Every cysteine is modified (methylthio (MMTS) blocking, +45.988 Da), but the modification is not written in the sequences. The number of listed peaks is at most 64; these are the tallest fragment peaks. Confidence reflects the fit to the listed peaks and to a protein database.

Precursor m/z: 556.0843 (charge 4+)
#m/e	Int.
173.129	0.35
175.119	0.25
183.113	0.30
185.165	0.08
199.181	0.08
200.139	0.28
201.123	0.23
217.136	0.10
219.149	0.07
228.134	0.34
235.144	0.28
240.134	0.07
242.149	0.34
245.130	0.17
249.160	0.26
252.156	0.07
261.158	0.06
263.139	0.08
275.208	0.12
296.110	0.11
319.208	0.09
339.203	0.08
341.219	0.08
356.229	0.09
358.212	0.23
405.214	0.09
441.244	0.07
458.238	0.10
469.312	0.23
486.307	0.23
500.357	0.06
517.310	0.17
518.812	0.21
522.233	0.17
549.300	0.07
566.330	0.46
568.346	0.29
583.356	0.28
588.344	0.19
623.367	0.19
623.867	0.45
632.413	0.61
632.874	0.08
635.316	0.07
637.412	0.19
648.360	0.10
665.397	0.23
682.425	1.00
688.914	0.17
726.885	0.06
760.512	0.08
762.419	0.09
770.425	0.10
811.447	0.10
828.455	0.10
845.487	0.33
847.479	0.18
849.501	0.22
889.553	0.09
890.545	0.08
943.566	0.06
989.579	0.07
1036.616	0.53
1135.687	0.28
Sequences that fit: {"KLNLNVYIQVFEKPFLKK": "99%"}
Modifications: none | Calculated monoisotopic mass: 2220.3034 Da | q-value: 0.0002 | Species: Saccharomyces cerevisiae
Fragment annotation: 200.139 int. LN-CO; 228.134 int. LN; 235.144 int. VY-CO; 242.149 int. IQ; 245.130 int. PF; 261.158 int. FL; 263.139 int. VY; 275.208 y2; 339.203 b3-NH3; 341.219 int. LNL; 356.229 b3; 358.212 int. PFL; 405.214 int. YIQ; 441.244 int. NLNV; 469.312 b4; 486.307 int. KPFL; 518.812 y8 2+; 566.330 b5-NH3; 568.346 y9 2+; 583.356 b5; 623.367 y10-H2O 2+; 623.867 y10-NH3 2+; 632.413 y5; 665.397 b6-NH3; 682.425 b6; 688.914 y11 2+; 760.512 y6; 828.455 b7-NH3; 845.487 b7; 889.553 y7; 1036.616 y8; 1135.687 y9

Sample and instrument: The sample originates from Saccharomyces cerevisiae. Conditions of this sample: material: whole cell lysate, affinity pulldown eluate; medium: YPD; time: mid-exponential phase. Proteins were digested with trypsin. The mass spectrometer was Q Exactive.